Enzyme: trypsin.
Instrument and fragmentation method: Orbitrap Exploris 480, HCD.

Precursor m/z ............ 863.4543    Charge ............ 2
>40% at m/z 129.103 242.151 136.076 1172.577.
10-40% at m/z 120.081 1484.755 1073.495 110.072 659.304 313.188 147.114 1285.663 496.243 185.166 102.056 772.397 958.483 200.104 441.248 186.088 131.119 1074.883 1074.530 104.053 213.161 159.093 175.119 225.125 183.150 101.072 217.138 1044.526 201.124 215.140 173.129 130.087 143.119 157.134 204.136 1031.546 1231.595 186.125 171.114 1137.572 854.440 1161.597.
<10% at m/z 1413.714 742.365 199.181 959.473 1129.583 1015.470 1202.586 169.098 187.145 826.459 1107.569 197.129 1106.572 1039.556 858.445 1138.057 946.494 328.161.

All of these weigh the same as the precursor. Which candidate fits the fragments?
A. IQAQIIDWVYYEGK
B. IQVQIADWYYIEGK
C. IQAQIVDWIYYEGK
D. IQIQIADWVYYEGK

C, i.e. IQAQIVDWIYYEGK. Matched b and y ion counts: 11 for A, 7 for B, 14 for C and 6 for D.

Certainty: confident, 99%
Assignments: {"101.072": "Imm-Q", "102.056": "Imm-E", "129.103": "y1-H2O", "130.087": "y1-NH3", "136.076": "Imm-Y", "147.114": "y1", "159.093": "Imm-W", "185.166": "internal-IV-CO", "186.125": "y2-H2O", "200.104": "internal-QA", "204.136": "y2", "213.161": "internal-IV", "225.125": "b2-NH3", "242.151": "b2", "313.188": "b3", "441.248": "b4", "496.243": "y4", "659.304": "y5", "772.397": "y6", "854.440": "precursor-H2O 2+", "958.483": "y7", "1073.495": "y8", "1172.577": "y9", "1285.663": "y10", "1413.714": "y11", "1484.755": "y12"}